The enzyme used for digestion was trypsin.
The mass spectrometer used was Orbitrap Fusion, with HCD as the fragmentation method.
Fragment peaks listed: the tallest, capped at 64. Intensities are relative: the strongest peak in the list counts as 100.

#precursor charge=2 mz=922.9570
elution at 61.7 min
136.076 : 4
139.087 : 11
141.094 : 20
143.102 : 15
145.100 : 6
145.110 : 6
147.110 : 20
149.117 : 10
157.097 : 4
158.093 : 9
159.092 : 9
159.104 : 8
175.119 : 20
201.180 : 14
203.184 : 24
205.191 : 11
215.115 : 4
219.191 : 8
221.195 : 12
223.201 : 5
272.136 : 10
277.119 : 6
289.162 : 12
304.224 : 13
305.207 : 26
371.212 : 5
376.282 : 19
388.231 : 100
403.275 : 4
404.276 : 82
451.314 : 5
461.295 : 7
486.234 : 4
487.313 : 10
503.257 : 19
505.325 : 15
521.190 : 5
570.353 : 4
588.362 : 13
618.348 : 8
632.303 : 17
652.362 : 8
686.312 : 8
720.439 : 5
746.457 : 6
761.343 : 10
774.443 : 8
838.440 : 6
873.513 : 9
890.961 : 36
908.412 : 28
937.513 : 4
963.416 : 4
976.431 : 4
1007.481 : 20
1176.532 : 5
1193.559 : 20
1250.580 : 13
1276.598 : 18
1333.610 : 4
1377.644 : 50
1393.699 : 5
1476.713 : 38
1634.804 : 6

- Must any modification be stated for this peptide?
  Reportable modification: yes; an iTRAQ 8-plex tag on the N-terminus and oxidation on M3.

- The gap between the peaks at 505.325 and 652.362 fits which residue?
  With a residue mass of 147.035, methionine (M) with oxidation matches the gap of 147.037.

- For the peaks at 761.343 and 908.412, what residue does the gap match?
  Taking the difference yields 147.069, in agreement with phenylalanine (F), residue mass 147.068.

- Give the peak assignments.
  int. VG (157.097), y1-NH3 (158.093), immonium W (159.092), y1 (175.119), y2-NH3 (215.115), y3-NH3 (272.136), int. FE (277.119), y3 (289.162), a1 (376.282), y4 (388.231), y5-NH3 (486.234), y5 (503.257), b2 (505.325), int. FEED (521.190), b3-CH4SO (588.362), y6 (632.303), b3 (652.362), y7 (761.343), b4-CH4SO (774.443), b4 (838.440), b5-CH4SO (873.513), precursor-CH4SO++ (890.961), y8 (908.412), b5 (937.513), y9 (1007.481), y10-NH3 (1176.532), y10 (1193.559), y11-CH4SO (1276.598), y12-CH4SO (1377.644), b9-CH4SO (1393.699)

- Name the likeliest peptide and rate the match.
  [iTRAQ8plex]-VTM[Oxidation]WVFEEDVGGR (confidence 0.99)

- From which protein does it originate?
  Glycerol-3-phosphate dehydrogenase [NAD(+)] (GPD1, A0A8D0QB15), residues 91 to 103 (other genes whose proteins hold it: 4).

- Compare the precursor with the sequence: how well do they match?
  The calculated value is m/z 922.9613, and the resulting error is -4.7 ppm.

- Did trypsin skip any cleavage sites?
  No site was missed.

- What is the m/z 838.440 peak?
  The m/z 838.440 peak is b4, meaning the first 4 residues (VTMW), charge 1+.